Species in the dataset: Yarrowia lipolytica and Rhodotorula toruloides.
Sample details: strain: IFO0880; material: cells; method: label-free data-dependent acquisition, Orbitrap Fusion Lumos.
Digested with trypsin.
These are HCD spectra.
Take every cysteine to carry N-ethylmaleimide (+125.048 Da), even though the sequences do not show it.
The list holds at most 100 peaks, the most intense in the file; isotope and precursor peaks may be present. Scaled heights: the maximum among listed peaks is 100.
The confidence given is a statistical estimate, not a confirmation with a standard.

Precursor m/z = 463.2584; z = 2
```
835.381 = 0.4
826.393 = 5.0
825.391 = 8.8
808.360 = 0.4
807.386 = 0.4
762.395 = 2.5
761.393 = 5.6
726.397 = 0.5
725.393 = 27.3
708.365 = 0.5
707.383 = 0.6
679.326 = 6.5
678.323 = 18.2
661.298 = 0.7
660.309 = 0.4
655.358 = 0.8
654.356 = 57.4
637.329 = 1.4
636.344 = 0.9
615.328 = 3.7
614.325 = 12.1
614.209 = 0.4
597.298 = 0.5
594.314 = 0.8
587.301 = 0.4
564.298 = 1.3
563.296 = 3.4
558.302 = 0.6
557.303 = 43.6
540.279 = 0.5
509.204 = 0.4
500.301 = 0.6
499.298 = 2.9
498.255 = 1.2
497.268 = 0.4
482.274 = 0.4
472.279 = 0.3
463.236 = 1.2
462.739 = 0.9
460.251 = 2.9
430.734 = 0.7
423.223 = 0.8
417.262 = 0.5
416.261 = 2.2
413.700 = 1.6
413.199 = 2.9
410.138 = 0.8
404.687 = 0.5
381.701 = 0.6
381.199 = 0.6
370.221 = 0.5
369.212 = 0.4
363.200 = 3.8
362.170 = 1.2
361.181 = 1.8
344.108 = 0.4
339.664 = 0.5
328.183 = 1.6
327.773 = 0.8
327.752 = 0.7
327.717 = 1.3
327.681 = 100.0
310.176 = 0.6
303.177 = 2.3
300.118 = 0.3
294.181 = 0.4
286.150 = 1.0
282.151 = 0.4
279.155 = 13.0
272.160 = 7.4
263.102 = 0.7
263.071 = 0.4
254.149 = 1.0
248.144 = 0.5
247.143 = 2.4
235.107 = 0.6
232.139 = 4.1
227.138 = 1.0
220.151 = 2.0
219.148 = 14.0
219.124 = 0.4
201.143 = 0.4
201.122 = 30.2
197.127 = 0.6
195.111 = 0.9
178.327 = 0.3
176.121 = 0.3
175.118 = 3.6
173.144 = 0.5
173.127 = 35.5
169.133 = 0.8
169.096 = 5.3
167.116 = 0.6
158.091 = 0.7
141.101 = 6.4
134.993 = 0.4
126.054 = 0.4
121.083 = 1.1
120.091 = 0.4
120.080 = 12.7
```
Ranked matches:
- SLAPPVEGR - 99%
Mods: none
Formula: C40H68N12O13
Explained intensity: 72%
Bonds covered: 7 of 8
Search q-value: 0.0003
Peptide ends: one end was not made by the enzyme
Residues the ladder does not order: S1-L2
Fragment ions: internal AP-CO = 141.101, y1-NH3 = 158.091, internal PP-CO = 167.116, internal AP = 169.096, internal PV-CO = 169.133, a2 = 173.127, y1 = 175.118, y1 iso1 = 176.121, internal PP = 195.111, internal PV = 197.127, b2 = 201.122, y2 = 232.139, b3-H2O = 254.149, b3 = 272.160, y5++ = 279.155, internal PPV = 294.181, y6++ = 327.681, y3 = 361.181, y7++ = 363.200, b4 = 369.212, internal PPVE = 423.223, y4 = 460.251, y5-NH3 = 540.279, y5 = 557.303, y5 iso1 = 558.302, y6-H2O = 636.344, y6-NH3 = 637.329, y6 = 654.356, y6 iso1 = 655.358, y7-H2O = 707.383, y7-NH3 = 708.365, y7 = 725.393, y7 iso1 = 726.397